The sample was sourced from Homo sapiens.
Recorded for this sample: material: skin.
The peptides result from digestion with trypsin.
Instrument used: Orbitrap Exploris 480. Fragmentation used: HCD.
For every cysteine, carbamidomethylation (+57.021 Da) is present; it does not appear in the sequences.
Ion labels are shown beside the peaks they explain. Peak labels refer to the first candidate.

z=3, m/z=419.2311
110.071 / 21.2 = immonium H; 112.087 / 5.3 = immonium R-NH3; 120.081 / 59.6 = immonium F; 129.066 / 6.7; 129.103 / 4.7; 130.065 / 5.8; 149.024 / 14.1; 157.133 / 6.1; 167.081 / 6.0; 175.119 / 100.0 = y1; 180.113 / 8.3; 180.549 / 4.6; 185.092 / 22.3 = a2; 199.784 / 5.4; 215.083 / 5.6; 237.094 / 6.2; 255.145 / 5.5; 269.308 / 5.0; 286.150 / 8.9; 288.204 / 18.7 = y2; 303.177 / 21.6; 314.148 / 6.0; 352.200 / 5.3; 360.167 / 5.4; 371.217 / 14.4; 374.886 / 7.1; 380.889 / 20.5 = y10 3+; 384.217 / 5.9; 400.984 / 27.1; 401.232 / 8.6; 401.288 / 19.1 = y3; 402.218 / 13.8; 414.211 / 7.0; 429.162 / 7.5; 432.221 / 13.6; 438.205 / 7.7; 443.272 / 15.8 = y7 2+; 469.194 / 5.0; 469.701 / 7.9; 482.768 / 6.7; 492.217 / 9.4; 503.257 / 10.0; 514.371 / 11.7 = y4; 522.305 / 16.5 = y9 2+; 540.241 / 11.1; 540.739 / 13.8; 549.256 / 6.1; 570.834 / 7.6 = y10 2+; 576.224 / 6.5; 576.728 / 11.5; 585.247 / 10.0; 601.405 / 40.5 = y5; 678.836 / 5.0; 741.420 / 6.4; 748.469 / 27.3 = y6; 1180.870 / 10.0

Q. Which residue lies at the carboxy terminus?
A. It is arginine (R).

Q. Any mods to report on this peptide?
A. No, none.

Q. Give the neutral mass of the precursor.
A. Subtract 1.00728 from the m/z and multiply the result by 3: 1254.671 Da.

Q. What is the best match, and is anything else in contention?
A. DPGTHFSLILR (99%)